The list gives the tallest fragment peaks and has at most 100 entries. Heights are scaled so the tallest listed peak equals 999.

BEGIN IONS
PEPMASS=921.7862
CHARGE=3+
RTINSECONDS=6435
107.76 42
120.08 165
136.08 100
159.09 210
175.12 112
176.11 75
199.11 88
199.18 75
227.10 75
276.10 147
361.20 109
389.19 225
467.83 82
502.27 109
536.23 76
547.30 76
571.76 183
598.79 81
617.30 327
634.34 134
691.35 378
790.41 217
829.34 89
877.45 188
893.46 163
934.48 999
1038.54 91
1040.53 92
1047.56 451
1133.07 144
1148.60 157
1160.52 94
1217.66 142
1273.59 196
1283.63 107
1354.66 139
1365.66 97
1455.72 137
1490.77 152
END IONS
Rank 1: M[+15.9949]QLLDPC[+57.0215]GGTALGDTGLLGSVGSSVWR
Conf.: confident, 99%
Chemical formula: C117H191N33O40S2
Protein match: Nucleoporin autopeptidase (TGME49_259640, A0A125YI50)
Residues: 806-832
Taxon: Toxoplasma gondii
Measured neutral mass: 2762.337 Da
Residues whose order the peaks leave open: M1-Q2, P6-A11, G13-T15, G16-L17, S24-V25
Matched peaks: 159.09: imm(W), 175.12: y1+, 276.10: b2+, 361.20: y2+, 389.19: b3+, 502.27: b4+, 547.30: y4+, 617.30: b5+, 634.34: y5+, 691.35: y6+, 790.41: y7+, 877.45: y8+, 934.48: y9+, 1047.56: y10+, 1160.52: b11+, 1217.66: y12+, 1273.59: b12+, 1490.77: y15+

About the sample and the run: The sample was obtained from Toxoplasma gondii ME49. Conditions of this sample: strain: ME49; extract: in-gel tryptic digest. The sample was digested using trypsin. The mass spectrometer used for acquisition was Orbitrap Eclipse.